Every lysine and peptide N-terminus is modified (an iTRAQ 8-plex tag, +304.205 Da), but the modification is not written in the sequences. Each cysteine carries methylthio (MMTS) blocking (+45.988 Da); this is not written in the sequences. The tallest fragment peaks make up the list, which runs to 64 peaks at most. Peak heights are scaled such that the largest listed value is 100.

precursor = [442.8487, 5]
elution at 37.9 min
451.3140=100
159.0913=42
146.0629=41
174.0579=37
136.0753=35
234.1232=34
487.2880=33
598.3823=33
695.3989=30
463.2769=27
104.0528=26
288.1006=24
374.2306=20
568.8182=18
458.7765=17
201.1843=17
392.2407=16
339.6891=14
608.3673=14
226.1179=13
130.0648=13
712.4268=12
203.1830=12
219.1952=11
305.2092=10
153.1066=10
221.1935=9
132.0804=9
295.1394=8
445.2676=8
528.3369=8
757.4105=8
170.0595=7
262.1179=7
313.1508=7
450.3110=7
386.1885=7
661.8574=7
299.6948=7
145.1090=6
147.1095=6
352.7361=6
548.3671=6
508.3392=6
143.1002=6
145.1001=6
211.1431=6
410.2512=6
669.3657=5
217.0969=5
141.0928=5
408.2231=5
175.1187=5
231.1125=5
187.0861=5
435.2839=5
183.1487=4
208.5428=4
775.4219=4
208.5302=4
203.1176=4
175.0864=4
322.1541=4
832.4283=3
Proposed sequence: SAPQSIWYGPDRPK, probability 0.99
Modified residues: only the fixed ones
Theoretical neutral mass: 2209.2105 Da
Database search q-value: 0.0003
Measured neutral mass: 2209.207 Da
Order taken from the database: P3-S5
What each peak is: imm. Y at 136.0753 | imm. W at 159.0913 | internal PQS-H2O at 295.1394 | whole tag at 305.2092 | internal PQS at 313.1508 | y3²⁺ at 352.7361 | b1 at 392.2407 | y4²⁺ at 410.2512 | a2 at 435.2839 | b2-H2O at 445.2676 | y1 at 451.3140 | y5²⁺ at 458.7765 | b2 at 463.2769 | y6²⁺ at 487.2880 | y2 at 548.3671 | y7²⁺ at 568.8182 | y8²⁺ at 661.8574 | b5-H2O at 757.4105 | b5 at 775.4219

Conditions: The sample comes from Triticum aestivum. Conditions of this sample: strain: near-isogenic line pair qDSI.4B.1-8; material: flag leaf; time: 7 days after anthesis; fraction: 8. The protein sample was treated with trypsin for digestion. The peptides were measured on Q Exactive HF.